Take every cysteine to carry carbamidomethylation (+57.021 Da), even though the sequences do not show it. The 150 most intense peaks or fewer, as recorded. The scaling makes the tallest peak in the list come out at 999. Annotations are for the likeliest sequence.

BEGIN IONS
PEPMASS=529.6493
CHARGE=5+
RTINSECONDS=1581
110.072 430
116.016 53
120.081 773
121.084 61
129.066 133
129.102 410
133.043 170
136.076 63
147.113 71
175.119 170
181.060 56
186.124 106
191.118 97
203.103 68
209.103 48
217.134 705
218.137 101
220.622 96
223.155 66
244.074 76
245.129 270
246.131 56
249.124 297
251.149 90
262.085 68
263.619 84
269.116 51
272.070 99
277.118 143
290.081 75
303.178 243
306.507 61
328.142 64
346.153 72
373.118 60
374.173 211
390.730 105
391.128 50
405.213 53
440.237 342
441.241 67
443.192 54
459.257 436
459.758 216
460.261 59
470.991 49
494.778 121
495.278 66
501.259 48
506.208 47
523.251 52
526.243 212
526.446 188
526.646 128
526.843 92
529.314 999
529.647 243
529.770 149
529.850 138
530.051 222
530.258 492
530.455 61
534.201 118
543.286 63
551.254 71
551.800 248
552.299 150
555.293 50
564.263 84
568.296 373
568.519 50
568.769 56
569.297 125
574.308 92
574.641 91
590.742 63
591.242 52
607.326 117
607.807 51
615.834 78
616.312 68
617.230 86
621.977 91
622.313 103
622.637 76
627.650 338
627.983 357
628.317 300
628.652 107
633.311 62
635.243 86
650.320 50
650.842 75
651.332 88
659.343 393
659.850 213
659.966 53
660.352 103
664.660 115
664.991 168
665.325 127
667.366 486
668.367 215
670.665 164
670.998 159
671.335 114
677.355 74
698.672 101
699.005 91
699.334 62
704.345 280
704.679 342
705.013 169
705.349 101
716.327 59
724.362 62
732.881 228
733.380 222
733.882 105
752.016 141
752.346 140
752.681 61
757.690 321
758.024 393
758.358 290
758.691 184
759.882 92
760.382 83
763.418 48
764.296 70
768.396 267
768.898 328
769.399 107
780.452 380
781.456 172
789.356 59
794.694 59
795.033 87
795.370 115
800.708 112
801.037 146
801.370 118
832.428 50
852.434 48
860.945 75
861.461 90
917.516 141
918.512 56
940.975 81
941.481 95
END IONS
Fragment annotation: y1 +R = 175.12 | y2 +Q = 303.18 | y3 +H = 440.24 | y3^2+ = 220.62 | y4 +Q = 568.30 | y5 +V = 667.37 | y6 +L = 780.45 | y6^2+ = 390.73 | y7 +H = 917.52 | y7^2+ = 459.26 | y7^3+ = 306.51 | y8^2+ +A = 494.78 | y9^2+ +N = 551.80 | y10^2+ +Q = 615.83 | y11^2+ +S = 659.34 | y12^2+ +F = 732.88 | y13^2+ +A = 768.40 | y14^3+ +K = 555.29 | y15^2+ +G = 860.95 | y15^3+ = 574.31 | y16^2+ +C = 940.98 | y16^3+ = 627.65 | y17^3+ +E = 670.67 | y18^3+ +T = 704.35 | y19^3+ +C = 757.69 | y20^3+ +E = 800.71 | b2 +PF = 245.13 | b3 +E = 374.17 | b4 +C = 534.20 | b5 +T = 635.24 | b6 +E = 764.30 | b10^2+ = 590.74 | b17^3+ = 659.97 | y6-NH3 = 763.42 | y9-NH3^2+ = 543.29 | y11-NH3^2+ = 650.84 | y12-NH3^2+ = 724.36 | y13-NH3^2+ = 759.88 | y15-NH3^2+ = 852.43 | b5-H2O = 617.23 | a2 = 217.13 | a4 = 506.21 | p-NH3^5+ = 526.24 | p^5+ = 529.65 | int. GK = 186.12 | int. AH = 209.10 | int. HL-CO = 223.16 | int. CT-H2O = 244.07 | int. FE-CO = 249.12 | int. HL = 251.15 | int. CT = 262.09 | int. EC-H2O = 272.07 | int. FE = 277.12 | int. EC = 290.08 | int. CGK = 346.15 | int. ECT-H2O = 373.12 | int. ECT = 391.13 | immonium H = 110.07 | immonium F = 120.08 | immonium C(cam) = 133.04 | immonium F 13C = 121.08 | a2 13C = 218.14 | b2 13C = 246.13 | y3 13C = 441.24 | y7^2+ 13C = 459.76 | y7^2+ 13C2 = 460.26 | y8^2+ 13C = 495.28 | p-NH3^5+ 13C = 526.45 | p-NH3^5+ 13C2 = 526.65 | p-NH3^5+ 13C3 = 526.84 | p^5+ 13C = 529.85 | p^5+ 13C2 = 530.05 | y9^2+ 13C = 552.30 | y4 13C = 569.30 | y15^3+ 13C = 574.64 | b10^2+ 13C = 591.24 | y16^3+ 13C = 627.98 | y16^3+ 13C2 = 628.32 | y16^3+ 13C3 = 628.65 | y11^2+ 13C = 659.85 | y11^2+ 13C2 = 660.35 | y5 13C = 668.37 | y17^3+ 13C = 671.00 | y17^3+ 13C2 = 671.34 | y18^3+ 13C = 704.68 | y18^3+ 13C2 = 705.01 | y18^3+ 13C3 = 705.35 | y12^2+ 13C = 733.38 | y12^2+ 13C2 = 733.88 | y19^3+ 13C = 758.02 | y19^3+ 13C2 = 758.36 | y19^3+ 13C3 = 758.69 | y13-NH3^2+ 13C = 760.38 | y13^2+ 13C = 768.90 | y13^2+ 13C2 = 769.40 | y6 13C = 781.46 | y20^3+ 13C = 801.04 | y20^3+ 13C2 = 801.37 | y7 13C = 918.51 | y16^2+ 13C = 941.48
Rank 1: PFECTECGKAFSQNAHLVQHQR
Probability: 99%
Competing matches: none
Backbone bonds with an ion: 20 of 21
Stretches of unproven order: P1-F2

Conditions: Sample conditions: run type: standard. Fragmentation method: HCD. No biological sample was used; the peptides were synthesised.